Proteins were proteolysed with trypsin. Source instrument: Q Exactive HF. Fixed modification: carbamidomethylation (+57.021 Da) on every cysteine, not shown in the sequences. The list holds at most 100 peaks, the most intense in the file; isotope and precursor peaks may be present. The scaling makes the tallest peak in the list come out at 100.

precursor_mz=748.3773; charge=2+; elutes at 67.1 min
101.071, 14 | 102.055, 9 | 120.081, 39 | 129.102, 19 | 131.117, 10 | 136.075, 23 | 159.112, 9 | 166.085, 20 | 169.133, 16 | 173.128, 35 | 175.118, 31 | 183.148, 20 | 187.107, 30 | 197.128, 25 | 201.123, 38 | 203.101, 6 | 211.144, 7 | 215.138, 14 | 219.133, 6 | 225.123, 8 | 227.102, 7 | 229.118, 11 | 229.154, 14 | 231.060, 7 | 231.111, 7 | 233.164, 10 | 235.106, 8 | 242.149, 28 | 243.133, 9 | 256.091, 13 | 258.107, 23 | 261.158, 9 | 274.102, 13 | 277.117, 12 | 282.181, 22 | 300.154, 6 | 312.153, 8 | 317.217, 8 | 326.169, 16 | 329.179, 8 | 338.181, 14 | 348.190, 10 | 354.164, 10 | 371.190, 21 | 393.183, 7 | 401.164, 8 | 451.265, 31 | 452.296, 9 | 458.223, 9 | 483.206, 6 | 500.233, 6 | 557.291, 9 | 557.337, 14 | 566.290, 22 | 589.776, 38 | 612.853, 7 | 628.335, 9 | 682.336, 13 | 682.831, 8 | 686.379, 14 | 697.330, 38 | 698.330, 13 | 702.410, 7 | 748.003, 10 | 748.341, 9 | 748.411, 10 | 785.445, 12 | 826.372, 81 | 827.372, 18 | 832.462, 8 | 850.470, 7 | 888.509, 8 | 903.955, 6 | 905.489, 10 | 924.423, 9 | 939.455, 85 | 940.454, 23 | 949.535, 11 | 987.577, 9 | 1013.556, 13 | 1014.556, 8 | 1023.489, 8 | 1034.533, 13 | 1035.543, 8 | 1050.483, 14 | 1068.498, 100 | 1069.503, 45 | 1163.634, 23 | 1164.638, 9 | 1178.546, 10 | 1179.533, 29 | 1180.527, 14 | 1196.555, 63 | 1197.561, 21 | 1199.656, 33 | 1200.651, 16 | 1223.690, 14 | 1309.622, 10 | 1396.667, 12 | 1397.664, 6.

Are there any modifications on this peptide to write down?
Modifications to report: none.

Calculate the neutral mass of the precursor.
First m/z − 1.00728, then × 2: 1494.740 Da.

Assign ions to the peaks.
- 101.071: Imm-Q
- 102.055: Imm-E
- 136.075: Imm-Y
- 159.112: a_2
- 173.128: internal SI-CO
- 175.118: y_1
- 187.107: b_2
- 201.123: internal SI
- 215.138: internal EI-CO
- 225.123: internal EI-H2O
- 229.118: internal DI
- 242.149: internal IQ
- 243.133: internal EI
- 258.107: internal QE
- 282.181: b_3-H2O
- 329.179: internal SIQ
- 338.181: y_2
- 371.190: internal IQE
- 451.265: y_3
- 458.223: internal SIQE
- 500.233: internal QEIE
- 557.291: b_5
- 566.290: y_4
- 589.776: y_9-H2O 2+
- 697.330: y_5
- 698.330: y_5 13C
- 826.372: y_6
- 827.372: y_6 13C
- 939.455: y_7
- 940.454: y_7 13C
- 1050.483: y_8-H2O
- 1068.498: y_8
- 1069.503: y_8 13C
- 1178.546: y_9-H2O
- 1179.533: y_9-NH3
- 1180.527: y_9-NH3 13C
- 1196.555: y_9
- 1197.561: y_9 13C
- 1396.667: y_11
- 1397.664: y_11 13C

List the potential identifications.
* VSIQEIEMDIYR [0.99]

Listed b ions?
b2 and b5.

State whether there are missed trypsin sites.
No.